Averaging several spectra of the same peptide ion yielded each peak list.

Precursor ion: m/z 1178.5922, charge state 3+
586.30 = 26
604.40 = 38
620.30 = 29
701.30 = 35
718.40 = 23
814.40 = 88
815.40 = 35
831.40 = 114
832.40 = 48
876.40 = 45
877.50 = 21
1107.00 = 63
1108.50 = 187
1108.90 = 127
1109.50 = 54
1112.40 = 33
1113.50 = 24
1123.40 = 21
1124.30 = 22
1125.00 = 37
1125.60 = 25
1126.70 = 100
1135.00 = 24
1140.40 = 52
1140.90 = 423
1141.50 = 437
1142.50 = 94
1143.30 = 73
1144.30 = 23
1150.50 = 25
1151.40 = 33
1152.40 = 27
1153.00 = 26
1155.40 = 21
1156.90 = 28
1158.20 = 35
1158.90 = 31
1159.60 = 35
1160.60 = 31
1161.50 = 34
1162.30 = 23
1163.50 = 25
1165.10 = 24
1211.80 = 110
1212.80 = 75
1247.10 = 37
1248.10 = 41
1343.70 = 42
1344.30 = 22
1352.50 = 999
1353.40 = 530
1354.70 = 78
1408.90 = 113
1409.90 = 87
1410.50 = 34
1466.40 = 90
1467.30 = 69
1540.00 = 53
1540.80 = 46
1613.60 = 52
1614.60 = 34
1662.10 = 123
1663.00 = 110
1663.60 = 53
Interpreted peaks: 701.30 (b6-NH3), 718.40 (b6), 814.40 (b7-NH3), 815.40 (b7-NH3 isotope), 831.40 (b7), 832.40 (b7 isotope), 1108.50 (y31³⁺), 1140.90 (y32³⁺), 1211.80 (y23²⁺), 1247.10 (y24²⁺), 1352.50 (y26²⁺), 1408.90 (y27²⁺), 1466.40 (y28²⁺), 1540.00 (y29²⁺), 1613.60 (y30²⁺), 1662.10 (y31²⁺)
Likeliest peptide: NPPFFDIPLAPVDAVVGESADLEC[Carbamidomethyl]HVTGTQPIK, probability 90%
Modified residues: carbamidomethylation on C24
Elemental formula: C159H245N39O50S
Explained intensity: 46%

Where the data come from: Species: Rattus norvegicus. For these spectra the fragmentation method was CID. Fragment m/z values are accurate only to about 0.5.